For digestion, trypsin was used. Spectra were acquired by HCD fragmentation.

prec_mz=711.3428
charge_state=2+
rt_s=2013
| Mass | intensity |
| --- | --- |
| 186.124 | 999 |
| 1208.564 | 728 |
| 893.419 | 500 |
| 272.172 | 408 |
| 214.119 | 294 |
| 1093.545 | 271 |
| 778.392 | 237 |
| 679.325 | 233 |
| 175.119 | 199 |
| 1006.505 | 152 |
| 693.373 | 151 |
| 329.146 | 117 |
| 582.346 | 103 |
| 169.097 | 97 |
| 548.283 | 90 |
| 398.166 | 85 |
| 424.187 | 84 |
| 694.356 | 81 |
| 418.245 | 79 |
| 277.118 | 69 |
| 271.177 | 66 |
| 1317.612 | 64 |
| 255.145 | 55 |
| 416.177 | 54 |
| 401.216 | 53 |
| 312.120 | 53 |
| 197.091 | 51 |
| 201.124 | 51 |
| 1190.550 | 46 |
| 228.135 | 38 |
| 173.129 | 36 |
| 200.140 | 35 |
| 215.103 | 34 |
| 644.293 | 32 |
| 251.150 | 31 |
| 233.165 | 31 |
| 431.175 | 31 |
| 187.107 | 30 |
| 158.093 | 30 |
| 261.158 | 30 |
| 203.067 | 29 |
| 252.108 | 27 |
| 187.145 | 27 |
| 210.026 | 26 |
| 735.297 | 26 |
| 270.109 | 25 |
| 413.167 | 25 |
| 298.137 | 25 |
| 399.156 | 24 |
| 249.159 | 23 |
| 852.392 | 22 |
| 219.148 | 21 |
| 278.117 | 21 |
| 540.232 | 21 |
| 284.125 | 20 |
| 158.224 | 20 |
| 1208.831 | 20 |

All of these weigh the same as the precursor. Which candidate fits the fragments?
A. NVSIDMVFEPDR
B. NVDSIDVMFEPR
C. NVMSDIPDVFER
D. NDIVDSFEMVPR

Which one? B, NVDSIDVMFEPR. The b and y ions that match come to 4 for A, 14 for B, 3 for C and 4 for D.

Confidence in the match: 99%
Peaks accounted for: 186.124 is a2 | 1208.564 is y10 | 893.419 is y7 | 272.172 is y2 | 214.119 is b2 | 1093.545 is y9 | 778.392 is y6 | 679.325 is y5 | 175.119 is y1 | 1006.505 is y8 | 329.146 is b3 | 548.283 is y4 | 398.166 is b4-H2O | 277.118 is int(FE) | 255.145 is y2-NH3 | 416.177 is b4 | 401.216 is y3 | 312.120 is b3-NH3 | 197.091 is b2-NH3 | 201.124 is int(SI) | 1190.550 is y10-H2O | 173.129 is int(SI-CO) | 215.103 is int(VD) | 644.293 is b6 | 431.175 is int(DSID) | 187.107 is int(VD-CO) | 158.093 is y1-NH3 | 203.067 is int(DS) | 399.156 is b4-NH3